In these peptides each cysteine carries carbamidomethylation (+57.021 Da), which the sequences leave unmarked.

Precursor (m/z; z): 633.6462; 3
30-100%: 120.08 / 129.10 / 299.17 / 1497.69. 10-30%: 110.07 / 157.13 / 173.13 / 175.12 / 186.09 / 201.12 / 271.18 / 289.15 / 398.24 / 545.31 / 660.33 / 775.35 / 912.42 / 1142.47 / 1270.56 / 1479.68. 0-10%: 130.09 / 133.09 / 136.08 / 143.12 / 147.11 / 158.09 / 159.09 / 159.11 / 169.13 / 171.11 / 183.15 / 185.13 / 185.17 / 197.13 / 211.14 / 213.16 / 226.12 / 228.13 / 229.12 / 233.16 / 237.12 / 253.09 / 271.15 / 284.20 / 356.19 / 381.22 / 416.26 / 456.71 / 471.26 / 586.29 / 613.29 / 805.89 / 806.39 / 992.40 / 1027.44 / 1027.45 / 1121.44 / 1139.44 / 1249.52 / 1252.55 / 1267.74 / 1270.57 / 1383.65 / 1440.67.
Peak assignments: 175.12 (y1+); 416.26 (y3+); 545.31 (y4+); 660.33 (y5+); 775.35 (y6+); 912.42 (y7+); 456.71 (y7++); 1027.44 (y8+); 1142.47 (y9+); 1270.56 (y10+); 1383.65 (y11+); 1440.67 (y12+); 1497.69 (y13+); 805.89 (y14++); 289.15 (b2+); 158.09 (y1-NH3+); 271.18 (y2-NH3+); 1252.55 (y10-H2O+); 1479.68 (y13-H2O+); 271.15 (b2-H2O+); 143.12 (int(IG-CO)); 171.11 (int(IG)); 228.13 (int(IGG)); 253.09 (int(DH)); 110.07 (imm H); 120.08 (imm F)
Assignment: (fo)-LFIGGIKDDHDDEQLR
Confidence: high
Other contenders: none
Modifications: formylation on the N-terminus | Molecular formula: C82H127N23O29 | Calculated monoisotopic mass: 1897.9170 Da | Error: -0.1 ppm | Share of listed intensity explained: 57% | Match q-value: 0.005 | Measured neutral mass: 1897.917 Da | Residues whose order the peaks leave open: L1-F2, Q14-L15

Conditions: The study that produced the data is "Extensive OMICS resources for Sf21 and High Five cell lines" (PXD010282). Species in the dataset: Spodoptera frugiperda and Trichoplusia ni. Experimental condition: strain: Sf21; material: cells; extract: tryptic peptides, high pH reversed-phase prefractionated; method: MaxQuant Andromeda peak list, HCD FTMS. The protease used was trypsin. Multiply charged fragments may be listed at their singly charged m/z, since the data were charge-deconvoluted.